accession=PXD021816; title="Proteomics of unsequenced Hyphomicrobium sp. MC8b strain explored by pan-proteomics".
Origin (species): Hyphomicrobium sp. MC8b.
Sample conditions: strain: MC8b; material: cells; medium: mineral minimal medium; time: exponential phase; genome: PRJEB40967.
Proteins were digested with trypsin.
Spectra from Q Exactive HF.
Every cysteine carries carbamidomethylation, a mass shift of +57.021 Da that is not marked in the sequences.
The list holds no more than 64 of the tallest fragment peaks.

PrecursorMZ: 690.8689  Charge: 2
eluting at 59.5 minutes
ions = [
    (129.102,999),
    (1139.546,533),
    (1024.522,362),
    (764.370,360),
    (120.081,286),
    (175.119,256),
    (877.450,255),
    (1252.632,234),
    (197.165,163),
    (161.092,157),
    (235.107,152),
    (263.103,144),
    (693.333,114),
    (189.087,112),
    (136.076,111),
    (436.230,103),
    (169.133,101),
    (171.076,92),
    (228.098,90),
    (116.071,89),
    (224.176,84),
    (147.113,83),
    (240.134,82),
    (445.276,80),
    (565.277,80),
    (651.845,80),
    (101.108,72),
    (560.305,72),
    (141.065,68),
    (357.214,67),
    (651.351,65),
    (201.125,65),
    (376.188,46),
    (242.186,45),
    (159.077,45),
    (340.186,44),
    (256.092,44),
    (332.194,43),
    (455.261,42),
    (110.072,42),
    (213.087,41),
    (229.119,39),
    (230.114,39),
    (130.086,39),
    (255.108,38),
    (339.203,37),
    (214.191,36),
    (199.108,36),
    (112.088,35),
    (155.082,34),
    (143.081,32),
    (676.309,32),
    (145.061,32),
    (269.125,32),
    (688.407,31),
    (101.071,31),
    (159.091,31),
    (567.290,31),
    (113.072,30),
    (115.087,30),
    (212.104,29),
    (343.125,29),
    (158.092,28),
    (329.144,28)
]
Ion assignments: y9 at 1139.546; y8 at 1024.522; y6 at 764.370; immonium F at 120.081; y1 at 175.119; y7 at 877.450; y10 at 1252.632; internal-DF-CO at 235.107; internal-DF at 263.103; y5 at 693.333; y3 at 436.230; b2-H2O at 224.176; y4 at 565.277; a1 at 101.108; b3 at 357.214; internal-LD-CO at 201.125; internal-LDF at 376.188; b2 at 242.186; b3-NH3 at 340.186; internal-LD at 229.119; b3-H2O at 339.203; a2 at 214.191; immonium R-NH3 at 112.088; y5-NH3 at 676.309; b6 at 688.407; immonium Q at 101.071; y1-NH3 at 158.092; internal-AQE at 329.144
Sequence: KLDFLAQEFNR 0.99
Modified residues: none | Monoisotopic mass: 1379.7197 Da | Backbone bonds with an ion: 9 of 10 | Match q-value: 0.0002 | Order not shown by the fragments: F9-N10